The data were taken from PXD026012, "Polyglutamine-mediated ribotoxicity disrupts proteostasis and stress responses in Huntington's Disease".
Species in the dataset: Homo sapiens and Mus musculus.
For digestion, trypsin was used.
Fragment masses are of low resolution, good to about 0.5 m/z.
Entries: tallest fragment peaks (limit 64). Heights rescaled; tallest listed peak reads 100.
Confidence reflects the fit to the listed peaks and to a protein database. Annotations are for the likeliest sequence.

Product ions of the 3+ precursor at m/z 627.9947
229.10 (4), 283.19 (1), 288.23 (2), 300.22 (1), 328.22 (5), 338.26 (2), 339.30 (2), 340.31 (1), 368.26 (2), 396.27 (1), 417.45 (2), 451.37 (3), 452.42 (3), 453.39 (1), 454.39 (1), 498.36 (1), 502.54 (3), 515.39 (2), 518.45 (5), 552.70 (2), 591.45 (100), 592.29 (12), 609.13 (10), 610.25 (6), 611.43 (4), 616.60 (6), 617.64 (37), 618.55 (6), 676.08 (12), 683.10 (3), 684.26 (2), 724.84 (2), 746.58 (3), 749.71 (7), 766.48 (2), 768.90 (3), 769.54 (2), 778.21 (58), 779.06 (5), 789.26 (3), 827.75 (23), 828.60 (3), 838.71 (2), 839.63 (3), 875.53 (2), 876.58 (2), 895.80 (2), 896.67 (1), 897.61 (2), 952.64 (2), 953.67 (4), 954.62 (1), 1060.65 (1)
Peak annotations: 518.45 y4, 746.58 y6 +DL, 875.53 y7 +E, 502.54 y8++ +K, 676.08 y11++ +VFT, 749.71 y12++ +F, 778.21 y13++ +G, 827.75 y14++ +V, 229.10 b2 +[Carbamidomethyl]-GN, 328.22 b3 +V, 683.10 b12++, 617.64 b11-H2O++ or y10-H2O++, 876.58 y7 13C
Likeliest peptide: [Carbamidomethyl]-GNVGFVFTKEDLTEIR
ID confidence: 0.70
Measured neutral mass: 1880.962 Da